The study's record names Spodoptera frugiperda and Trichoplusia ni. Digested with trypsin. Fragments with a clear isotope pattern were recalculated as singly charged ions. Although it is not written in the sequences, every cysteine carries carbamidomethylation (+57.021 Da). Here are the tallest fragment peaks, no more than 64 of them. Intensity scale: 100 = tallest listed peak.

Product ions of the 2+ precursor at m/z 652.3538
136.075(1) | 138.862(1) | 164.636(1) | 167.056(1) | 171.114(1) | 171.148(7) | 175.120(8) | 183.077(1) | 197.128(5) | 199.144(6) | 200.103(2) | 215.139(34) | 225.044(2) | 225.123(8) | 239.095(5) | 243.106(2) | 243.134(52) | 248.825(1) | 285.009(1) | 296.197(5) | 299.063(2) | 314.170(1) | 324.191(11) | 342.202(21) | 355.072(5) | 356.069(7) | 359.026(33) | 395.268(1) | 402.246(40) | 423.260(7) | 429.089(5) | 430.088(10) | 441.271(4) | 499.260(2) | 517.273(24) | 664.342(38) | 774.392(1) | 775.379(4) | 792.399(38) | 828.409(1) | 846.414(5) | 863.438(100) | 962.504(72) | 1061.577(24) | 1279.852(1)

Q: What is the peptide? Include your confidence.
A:
1) ELVVAQFN[Deamidated]GAVR, probability 99%

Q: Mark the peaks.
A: int. VA 171.114, int. VV-CO 171.148, y(1) 175.120, int. VV 199.144, int. AQ 200.103, a(2) 215.139, b(2)-H2O 225.123, b(2) 243.134, b(3)-H2O 324.191, b(3) 342.202, y(4) 402.246, b(4)-H2O 423.260, b(4) 441.271, y(5) 517.273, y(6) 664.342, y(7)-NH3 775.379, y(7) 792.399, y(8)-NH3 846.414, y(8) 863.438, y(9) 962.504, y(10) 1061.577

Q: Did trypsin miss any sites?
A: No.